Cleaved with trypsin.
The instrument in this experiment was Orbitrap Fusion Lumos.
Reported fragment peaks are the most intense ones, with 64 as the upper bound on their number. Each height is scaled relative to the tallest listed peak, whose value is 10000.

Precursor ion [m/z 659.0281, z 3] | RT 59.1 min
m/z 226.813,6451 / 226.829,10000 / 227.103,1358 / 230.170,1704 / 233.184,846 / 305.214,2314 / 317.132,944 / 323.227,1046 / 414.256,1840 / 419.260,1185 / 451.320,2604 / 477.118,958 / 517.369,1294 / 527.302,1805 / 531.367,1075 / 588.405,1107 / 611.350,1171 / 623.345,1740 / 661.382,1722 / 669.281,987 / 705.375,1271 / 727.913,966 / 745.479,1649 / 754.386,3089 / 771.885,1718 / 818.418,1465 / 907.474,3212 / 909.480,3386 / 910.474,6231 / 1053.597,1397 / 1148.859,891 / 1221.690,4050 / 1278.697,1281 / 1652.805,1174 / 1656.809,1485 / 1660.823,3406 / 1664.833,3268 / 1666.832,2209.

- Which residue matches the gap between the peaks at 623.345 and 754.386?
  A gap of 131.041 fits methionine (M), residue mass 131.040.

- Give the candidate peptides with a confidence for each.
  [TMTpro]-NFGMPAPEGYRK[TMTpro] [confident]

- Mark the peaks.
  y1: 451.32
y4++: 414.26
y6: 1053.60
y6++: 527.30
y8: 1221.69
y8++: 611.35
y10++: 705.38
b1: 419.26
b3: 623.35
b4: 754.39
intact tag: 305.21